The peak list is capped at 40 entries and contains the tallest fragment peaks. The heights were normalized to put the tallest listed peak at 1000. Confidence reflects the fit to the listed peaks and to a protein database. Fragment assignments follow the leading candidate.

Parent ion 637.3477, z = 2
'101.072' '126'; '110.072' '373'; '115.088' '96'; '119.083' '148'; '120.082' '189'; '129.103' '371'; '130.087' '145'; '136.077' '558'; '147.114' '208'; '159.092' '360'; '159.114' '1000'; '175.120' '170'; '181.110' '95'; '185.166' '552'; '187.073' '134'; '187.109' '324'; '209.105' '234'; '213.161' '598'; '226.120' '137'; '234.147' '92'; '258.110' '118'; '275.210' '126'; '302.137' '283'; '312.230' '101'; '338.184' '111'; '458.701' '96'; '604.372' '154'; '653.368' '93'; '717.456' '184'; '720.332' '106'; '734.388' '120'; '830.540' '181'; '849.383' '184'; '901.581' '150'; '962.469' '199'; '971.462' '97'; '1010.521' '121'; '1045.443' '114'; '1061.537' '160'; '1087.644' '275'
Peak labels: 147.114 = y1 +K, 720.332 = y6, 849.383 = y7 +E, 962.469 = y8 +L, 1061.537 = y9 +V, 213.161 = b2 +VL, 312.230 = b3 +V, 129.103 = y1-H2O, 130.087 = y1-NH3, 187.109 = y2-NH3, 185.166 = a2, 101.072 = Q immonium
Peptide: VLVLEC(+57.02)DQLGK [confident]
Elemental formula: C55H96N14O18S | Theoretical neutral mass: 1272.6748 Da | Precursor mass error: +4.8 ppm | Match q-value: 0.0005
Apparently also in the isolation window: SVDAALLSEIKK [z=2] - 275.210 = y2, 302.137 = b3, 604.372 = y5, 717.456 = y6, 830.540 = y7, 901.581 = y8, 1087.644 = y10

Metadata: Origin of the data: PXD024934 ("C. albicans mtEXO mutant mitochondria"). In terms of species, the sample is from Candida albicans. Experimental condition: material: isolated mitochondria; extract: FASP trypsin digest. The protease here was trypsin. Note that the data were acquired on LTQ Orbitrap Elite with HCD fragmentation.